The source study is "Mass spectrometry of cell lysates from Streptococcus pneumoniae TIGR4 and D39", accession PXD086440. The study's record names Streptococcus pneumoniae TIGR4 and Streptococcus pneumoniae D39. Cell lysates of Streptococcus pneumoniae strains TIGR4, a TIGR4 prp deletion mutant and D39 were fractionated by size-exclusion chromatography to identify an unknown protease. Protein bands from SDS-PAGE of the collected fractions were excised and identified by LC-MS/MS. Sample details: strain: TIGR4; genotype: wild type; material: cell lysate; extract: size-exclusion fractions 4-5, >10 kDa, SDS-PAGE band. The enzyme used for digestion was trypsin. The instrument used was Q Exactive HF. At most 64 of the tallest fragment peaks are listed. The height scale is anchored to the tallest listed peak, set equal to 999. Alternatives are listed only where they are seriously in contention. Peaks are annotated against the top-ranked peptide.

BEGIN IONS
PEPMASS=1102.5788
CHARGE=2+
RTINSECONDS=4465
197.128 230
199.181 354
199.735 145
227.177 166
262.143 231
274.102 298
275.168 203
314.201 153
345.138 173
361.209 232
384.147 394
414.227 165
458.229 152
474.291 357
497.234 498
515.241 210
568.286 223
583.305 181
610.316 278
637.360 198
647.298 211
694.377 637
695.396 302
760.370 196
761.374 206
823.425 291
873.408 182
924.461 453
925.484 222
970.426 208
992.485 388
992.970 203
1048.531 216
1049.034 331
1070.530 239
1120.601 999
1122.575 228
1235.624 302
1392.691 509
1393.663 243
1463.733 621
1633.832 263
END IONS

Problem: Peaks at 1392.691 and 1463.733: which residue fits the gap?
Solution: The observed gap, 71.042, agrees with the residue mass of alanine (A), 71.037.

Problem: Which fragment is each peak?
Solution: 262.143: y2 +DK, 361.209: y3 +V, 474.291: y4 +L, 637.360: y5 +Y, 694.377: y6 +G, 823.425: y7 +E, 924.461: y8 +T, 1120.601: y10 +PV, 1392.691: y13 +SAN, 1463.733: y14 +A, 1633.832: y16 +GL, 227.177: b2 +LL, 314.201: b3 +S, 610.316: b7-18, 199.181: a2, 197.128: int. PV, 274.102: int. SAD, 345.138: int. SADA

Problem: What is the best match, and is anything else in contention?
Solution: LLSADAGLASANPVTEGYLVDK
Assignment confidence: very high, 99%

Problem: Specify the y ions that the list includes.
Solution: y2, y3, y4, y5, y6, y7, y8, y10, y13, y14 and y16.

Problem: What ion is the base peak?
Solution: It is y10 at m/z 1120.601: the last 10 residues (PVTEGYLVDK), charge 1+.

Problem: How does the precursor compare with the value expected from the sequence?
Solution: m/z calculated: 1102.5759. Resulting error: +2.6 ppm.

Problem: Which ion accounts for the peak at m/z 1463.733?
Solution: The m/z 1463.733 peak is y14, meaning the last 14 residues (ASANPVTEGYLVDK), charge 1+.